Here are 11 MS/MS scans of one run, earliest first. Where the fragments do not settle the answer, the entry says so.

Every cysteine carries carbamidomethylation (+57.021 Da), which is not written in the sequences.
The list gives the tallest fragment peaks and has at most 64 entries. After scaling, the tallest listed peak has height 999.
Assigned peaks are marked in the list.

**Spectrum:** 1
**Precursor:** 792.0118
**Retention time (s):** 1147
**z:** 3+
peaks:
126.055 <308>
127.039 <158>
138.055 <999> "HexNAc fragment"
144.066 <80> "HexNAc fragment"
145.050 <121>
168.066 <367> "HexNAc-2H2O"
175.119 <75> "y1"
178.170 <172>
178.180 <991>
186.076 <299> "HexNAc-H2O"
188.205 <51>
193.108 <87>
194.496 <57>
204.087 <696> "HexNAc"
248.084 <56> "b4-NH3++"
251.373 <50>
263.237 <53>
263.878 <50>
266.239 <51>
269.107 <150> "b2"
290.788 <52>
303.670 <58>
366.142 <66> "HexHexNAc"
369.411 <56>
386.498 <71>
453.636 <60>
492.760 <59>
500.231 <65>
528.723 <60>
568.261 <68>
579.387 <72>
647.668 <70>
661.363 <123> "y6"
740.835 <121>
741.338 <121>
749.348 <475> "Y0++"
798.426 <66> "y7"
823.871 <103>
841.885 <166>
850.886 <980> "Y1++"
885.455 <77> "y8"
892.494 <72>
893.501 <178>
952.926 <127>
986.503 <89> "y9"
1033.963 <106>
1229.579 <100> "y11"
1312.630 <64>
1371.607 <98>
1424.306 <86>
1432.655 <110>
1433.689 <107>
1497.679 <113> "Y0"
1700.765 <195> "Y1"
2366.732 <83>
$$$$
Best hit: HMNETSHTQGSLR with an N-glycan of about 876 Da, composition not settled [strong, 90%]

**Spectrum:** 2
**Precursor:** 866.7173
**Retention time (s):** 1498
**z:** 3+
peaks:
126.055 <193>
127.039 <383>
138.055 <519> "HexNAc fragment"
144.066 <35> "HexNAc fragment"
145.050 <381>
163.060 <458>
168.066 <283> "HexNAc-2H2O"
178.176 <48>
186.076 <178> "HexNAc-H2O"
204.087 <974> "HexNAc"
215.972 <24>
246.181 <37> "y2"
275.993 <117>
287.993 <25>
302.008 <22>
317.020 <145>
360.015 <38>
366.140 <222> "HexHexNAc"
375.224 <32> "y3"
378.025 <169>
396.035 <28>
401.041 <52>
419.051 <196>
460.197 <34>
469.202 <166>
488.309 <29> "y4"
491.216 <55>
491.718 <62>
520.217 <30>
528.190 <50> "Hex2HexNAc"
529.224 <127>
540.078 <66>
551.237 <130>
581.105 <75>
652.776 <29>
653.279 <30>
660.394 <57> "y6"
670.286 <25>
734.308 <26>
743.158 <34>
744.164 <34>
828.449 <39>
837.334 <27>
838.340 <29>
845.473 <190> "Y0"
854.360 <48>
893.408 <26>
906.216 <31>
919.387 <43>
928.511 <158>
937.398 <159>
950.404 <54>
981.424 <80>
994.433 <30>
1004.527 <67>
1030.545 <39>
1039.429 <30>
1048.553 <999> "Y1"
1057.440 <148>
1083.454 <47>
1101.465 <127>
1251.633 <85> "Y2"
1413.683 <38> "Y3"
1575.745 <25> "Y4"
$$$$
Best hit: ANATIEVK, glycosylated (about 1753 Da of glycan, composition uncertain) [strong, 90%]

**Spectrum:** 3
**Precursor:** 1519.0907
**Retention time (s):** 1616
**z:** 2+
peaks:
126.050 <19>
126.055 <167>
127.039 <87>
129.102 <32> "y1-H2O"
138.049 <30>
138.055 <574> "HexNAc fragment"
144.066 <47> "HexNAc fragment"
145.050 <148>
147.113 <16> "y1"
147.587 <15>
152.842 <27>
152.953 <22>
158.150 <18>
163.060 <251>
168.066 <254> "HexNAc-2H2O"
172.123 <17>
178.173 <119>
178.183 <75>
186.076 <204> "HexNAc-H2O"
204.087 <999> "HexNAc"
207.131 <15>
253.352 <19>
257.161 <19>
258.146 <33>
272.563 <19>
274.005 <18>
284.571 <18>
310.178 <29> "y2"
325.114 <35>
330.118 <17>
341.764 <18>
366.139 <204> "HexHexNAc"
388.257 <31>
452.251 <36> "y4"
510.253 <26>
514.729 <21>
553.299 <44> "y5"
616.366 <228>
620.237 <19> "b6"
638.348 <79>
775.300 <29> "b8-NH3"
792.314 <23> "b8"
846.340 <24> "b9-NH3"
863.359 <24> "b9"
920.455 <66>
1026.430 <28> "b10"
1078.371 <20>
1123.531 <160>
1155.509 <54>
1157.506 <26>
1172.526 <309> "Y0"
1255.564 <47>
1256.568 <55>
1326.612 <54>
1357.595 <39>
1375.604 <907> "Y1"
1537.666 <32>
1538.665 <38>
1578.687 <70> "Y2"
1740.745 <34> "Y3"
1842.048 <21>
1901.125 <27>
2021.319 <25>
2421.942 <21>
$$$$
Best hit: AMSSN(HexNAc2Hex9)ETAAYK [strong, 90%]
Theoretical neutral mass: 3036.1521 Da; Error: +4.9 ppm

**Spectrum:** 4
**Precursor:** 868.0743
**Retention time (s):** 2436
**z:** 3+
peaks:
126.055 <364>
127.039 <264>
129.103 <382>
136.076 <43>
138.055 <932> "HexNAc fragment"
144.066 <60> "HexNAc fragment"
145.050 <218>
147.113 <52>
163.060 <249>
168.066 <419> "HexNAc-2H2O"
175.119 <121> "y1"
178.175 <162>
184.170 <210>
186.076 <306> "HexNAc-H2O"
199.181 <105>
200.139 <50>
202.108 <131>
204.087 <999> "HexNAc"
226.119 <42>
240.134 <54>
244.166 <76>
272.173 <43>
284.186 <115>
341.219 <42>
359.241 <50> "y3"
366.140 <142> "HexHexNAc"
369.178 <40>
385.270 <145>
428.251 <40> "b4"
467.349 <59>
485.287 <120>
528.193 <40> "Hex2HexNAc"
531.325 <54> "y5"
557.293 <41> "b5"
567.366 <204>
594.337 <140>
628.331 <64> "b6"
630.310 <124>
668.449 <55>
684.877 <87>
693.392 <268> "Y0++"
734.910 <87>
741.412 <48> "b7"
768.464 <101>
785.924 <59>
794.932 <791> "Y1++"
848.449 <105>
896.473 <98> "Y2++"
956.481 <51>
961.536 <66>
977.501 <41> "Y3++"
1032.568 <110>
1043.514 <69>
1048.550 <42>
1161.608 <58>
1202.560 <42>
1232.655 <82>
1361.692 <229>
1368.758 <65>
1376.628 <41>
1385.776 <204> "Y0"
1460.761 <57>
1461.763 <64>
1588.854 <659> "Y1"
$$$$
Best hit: KVEAEALN(HexNAc2Hex5)ATAIR [strong, 90%]
Theoretical neutral mass: 2601.1903 Da; Error: +4.1 ppm

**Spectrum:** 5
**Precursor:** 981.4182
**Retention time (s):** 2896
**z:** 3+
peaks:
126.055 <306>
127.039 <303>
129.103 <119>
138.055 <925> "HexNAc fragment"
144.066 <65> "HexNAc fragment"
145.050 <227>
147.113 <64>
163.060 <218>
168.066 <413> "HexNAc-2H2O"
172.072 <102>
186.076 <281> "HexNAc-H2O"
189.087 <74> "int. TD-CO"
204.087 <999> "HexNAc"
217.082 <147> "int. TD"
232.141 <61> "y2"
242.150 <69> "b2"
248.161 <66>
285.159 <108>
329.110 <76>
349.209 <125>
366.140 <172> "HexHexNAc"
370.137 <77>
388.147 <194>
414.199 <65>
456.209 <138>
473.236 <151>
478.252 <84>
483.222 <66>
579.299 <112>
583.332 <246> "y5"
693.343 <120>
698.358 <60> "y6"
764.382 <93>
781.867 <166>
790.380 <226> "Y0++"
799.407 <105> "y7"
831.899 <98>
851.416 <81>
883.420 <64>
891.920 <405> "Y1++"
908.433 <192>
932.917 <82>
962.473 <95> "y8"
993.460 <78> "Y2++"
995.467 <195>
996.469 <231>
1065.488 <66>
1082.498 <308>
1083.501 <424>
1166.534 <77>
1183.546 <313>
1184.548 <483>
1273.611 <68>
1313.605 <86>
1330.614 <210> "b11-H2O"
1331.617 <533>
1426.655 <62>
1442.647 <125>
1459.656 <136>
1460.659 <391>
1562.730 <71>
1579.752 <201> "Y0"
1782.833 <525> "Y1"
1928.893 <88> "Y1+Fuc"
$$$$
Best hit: IQDFN(HexNAc2Hex5Fuc1)YTDHTLGR [strong, 90%]
Theoretical neutral mass: 2941.2234 Da; Error: +3.2 ppm

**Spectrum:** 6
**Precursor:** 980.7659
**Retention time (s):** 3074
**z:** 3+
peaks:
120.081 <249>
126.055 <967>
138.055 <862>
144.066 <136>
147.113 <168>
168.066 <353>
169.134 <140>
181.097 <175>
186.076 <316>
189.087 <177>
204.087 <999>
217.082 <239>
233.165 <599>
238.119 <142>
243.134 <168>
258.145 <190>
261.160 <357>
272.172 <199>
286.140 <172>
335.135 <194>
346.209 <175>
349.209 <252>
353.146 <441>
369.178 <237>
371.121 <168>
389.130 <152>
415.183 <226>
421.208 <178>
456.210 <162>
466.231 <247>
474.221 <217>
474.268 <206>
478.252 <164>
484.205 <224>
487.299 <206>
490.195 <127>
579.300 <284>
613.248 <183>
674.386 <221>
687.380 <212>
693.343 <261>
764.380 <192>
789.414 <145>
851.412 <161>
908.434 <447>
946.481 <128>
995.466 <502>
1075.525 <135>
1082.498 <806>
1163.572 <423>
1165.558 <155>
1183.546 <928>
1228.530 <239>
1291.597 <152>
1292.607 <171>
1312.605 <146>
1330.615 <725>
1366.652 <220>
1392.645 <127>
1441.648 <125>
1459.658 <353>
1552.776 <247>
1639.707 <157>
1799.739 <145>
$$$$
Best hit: no reliable match

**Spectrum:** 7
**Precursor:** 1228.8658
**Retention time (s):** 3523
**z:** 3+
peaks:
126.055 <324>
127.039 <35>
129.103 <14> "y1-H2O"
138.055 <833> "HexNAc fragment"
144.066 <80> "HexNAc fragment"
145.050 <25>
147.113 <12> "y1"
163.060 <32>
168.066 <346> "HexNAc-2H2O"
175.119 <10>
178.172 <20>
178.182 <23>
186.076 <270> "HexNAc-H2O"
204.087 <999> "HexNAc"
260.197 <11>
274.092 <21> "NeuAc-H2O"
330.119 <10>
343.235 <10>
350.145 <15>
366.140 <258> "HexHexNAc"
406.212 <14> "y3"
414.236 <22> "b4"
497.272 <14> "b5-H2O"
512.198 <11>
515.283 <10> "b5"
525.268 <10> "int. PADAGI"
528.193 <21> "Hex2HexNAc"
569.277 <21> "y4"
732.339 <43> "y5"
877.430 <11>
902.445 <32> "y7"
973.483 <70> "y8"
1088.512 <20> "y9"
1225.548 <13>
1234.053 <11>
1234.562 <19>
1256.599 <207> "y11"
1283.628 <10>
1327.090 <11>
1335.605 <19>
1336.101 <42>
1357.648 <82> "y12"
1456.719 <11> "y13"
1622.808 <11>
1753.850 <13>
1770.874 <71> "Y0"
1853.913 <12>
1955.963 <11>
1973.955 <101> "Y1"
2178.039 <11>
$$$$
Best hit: ISNVTPADAGIYYCVK with an N-glycan of about 1914 Da, composition not settled [strong, 90%]

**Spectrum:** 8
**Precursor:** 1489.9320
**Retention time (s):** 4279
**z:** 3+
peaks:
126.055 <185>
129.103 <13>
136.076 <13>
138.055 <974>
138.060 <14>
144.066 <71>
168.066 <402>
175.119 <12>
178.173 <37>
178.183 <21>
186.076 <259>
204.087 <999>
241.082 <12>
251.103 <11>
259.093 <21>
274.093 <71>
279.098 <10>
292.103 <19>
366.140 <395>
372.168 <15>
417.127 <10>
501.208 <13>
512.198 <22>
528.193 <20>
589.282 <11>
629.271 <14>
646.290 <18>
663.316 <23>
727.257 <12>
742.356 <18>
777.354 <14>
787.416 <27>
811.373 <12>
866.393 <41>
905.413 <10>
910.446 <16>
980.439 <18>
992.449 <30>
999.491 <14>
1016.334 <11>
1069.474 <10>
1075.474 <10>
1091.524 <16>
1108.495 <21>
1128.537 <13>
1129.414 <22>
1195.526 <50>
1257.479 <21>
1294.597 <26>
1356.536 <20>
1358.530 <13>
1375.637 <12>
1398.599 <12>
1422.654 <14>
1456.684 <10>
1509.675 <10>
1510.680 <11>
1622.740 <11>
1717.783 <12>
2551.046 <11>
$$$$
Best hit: no peptide assigned

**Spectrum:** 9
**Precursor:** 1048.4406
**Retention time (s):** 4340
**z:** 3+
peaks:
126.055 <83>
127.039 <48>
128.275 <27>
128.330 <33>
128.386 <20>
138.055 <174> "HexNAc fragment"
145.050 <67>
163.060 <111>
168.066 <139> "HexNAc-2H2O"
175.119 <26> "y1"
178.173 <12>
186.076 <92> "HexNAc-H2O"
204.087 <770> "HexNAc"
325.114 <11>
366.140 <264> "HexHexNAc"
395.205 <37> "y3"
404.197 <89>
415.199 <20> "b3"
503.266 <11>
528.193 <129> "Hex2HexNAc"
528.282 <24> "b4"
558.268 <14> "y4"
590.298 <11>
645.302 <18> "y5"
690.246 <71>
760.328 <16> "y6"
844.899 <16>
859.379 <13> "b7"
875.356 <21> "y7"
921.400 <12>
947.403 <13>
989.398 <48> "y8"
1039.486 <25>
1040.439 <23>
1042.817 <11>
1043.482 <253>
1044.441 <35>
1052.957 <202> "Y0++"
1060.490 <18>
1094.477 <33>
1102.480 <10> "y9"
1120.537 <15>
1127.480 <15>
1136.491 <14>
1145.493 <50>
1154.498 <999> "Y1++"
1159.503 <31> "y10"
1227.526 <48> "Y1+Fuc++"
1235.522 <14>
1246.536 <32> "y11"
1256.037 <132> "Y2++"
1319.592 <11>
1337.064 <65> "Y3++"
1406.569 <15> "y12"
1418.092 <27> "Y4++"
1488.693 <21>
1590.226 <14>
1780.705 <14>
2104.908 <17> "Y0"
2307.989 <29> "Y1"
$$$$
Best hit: LDWLGNCSGLNDDSYGYR, glycosylated (about 1038 Da of glycan, composition uncertain) [strong, 90%]

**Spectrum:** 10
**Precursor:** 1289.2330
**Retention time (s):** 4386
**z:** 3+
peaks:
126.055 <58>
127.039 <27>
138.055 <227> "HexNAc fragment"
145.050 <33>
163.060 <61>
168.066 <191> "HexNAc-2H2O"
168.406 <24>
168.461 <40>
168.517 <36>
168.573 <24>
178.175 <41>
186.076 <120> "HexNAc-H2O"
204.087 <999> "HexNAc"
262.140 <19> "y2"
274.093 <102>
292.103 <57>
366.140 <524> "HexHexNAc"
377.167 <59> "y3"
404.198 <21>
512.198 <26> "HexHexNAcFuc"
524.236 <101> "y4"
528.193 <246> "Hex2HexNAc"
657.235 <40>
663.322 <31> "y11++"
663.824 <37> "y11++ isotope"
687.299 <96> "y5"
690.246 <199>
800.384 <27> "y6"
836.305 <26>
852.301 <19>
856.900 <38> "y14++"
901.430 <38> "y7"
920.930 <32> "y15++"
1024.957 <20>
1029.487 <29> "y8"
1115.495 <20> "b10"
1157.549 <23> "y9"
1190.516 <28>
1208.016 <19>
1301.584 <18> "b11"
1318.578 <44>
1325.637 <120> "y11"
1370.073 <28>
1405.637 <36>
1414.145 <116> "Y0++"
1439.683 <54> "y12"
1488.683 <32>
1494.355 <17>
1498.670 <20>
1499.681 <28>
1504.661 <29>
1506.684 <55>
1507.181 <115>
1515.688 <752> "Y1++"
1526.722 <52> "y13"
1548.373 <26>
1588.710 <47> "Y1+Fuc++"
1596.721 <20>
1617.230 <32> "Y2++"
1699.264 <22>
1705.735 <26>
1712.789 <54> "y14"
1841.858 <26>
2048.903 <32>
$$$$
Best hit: VDQNDNTSLQWSNPAQQTLYFDDK, glycosylated (about 1038 Da of glycan, composition uncertain) [strong, 90%]

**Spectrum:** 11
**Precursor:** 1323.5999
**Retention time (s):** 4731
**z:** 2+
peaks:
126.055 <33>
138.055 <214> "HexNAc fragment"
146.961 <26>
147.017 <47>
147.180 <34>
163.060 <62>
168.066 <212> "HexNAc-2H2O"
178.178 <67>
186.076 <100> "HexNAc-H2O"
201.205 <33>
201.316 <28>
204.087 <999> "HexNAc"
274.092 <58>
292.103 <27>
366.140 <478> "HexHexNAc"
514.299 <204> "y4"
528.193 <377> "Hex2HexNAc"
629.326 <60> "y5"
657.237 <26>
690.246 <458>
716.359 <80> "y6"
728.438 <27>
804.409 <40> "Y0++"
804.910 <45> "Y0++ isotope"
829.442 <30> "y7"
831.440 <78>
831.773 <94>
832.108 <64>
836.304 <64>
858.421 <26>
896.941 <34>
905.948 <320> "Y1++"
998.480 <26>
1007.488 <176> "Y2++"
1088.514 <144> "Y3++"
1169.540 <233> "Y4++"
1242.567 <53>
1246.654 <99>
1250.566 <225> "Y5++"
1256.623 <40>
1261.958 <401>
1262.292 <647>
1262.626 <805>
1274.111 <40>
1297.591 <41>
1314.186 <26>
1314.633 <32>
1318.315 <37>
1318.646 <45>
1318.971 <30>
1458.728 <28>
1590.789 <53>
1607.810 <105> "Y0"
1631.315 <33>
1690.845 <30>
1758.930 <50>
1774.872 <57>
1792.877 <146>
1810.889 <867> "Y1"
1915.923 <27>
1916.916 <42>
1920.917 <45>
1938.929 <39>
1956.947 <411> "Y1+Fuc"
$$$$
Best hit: EQLFFNLSDPELR, glycosylated (about 1038 Da of glycan, composition uncertain) [strong, 90%]

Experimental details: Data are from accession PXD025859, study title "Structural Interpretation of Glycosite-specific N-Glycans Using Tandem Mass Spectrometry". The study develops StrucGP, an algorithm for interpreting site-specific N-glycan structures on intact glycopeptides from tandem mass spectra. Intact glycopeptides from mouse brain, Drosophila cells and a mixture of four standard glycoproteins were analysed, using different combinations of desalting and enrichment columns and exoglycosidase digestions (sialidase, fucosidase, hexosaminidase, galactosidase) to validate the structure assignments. Proteins reduced (DTT), alkylated (iodoacetamide), trypsin digested twice, desalted on C18/HLB; intact glycopeptides enriched by Oasis MAX and/or ZIC-HILIC in different orders; some treated with exoglycosidases; LC-MS/MS on Orbitrap Fusion Lumos with stepped collision energy. The sample: organism: Mus musculus; material: brain; treatment: hexosaminidase. Cleaved with trypsin. Run on Orbitrap Fusion Lumos, fragmented with HCD.